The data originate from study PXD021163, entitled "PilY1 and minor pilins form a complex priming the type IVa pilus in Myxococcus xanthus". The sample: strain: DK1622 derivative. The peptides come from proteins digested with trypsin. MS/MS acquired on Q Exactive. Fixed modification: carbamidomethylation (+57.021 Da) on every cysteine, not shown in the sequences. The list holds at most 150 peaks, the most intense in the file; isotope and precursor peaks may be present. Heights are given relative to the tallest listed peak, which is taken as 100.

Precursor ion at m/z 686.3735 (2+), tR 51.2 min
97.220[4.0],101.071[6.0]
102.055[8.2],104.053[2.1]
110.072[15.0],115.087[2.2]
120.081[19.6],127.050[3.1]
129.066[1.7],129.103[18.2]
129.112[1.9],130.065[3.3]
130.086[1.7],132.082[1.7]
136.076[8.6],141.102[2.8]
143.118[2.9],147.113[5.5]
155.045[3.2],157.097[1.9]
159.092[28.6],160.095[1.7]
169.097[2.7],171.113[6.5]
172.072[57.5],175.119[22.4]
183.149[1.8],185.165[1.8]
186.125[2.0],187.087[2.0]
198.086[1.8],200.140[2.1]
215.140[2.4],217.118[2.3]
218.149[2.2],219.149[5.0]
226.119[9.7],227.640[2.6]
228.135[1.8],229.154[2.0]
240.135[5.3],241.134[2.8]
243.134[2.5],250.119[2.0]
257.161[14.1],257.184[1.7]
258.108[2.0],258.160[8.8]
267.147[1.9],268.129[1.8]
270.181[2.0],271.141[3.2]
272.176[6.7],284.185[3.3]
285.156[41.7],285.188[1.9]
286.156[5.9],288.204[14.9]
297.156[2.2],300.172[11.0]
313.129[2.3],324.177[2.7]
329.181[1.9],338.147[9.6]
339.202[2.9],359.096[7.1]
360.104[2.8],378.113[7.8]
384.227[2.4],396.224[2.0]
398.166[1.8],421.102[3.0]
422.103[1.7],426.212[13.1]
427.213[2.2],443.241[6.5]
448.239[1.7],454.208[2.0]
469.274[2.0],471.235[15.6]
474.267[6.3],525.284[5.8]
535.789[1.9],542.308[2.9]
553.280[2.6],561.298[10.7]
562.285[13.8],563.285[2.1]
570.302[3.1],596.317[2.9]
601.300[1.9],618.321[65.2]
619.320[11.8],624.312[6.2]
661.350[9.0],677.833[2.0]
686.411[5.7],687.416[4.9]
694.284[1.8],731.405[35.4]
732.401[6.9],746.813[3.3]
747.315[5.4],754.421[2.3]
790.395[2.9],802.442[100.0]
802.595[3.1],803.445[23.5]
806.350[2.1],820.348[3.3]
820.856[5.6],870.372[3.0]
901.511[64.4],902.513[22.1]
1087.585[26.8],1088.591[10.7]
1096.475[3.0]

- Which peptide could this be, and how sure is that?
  {"GNLWVALGSGELR": "almost certain, 99%"}

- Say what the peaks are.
  175.119: y_1; 288.204: y_2; 474.267: y_4; 561.298: y_5; 618.321: y_6; 731.405: y_7; 802.442: y_8; 901.511: y_9; 1087.585: y_10; 172.072: b_2; 285.156: b_3; 471.235: b_4; 570.302: b_5; 754.421: b_7; 601.300: y_6-NH3; 535.789: y_10-NH3++; 155.045: b_2-NH3; 267.147: b_3-H2O; 268.129: b_3-NH3; 454.208: b_4-NH3; 553.280: b_5-NH3; 624.312: b_6-NH3; 257.161: a_3; 443.241: a_4; 542.308: a_5; 143.118: internal VA-CO; 171.113: internal VA; 200.140: internal NL-CO; 215.140: internal EL-CO; 228.135: internal NL; 243.134: internal EL; 258.160: internal WV-CO; 272.176: internal LW-CO; 286.156: internal WV; 300.172: internal LW; 329.181: internal ALGS; 102.055: E immonium; 129.112: R immonium; 159.092: W immonium; 160.095: W immonium isotope; 619.320: y_6 isotope; 803.445: y_8 isotope; 902.513: y_9 isotope; 1088.591: y_10 isotope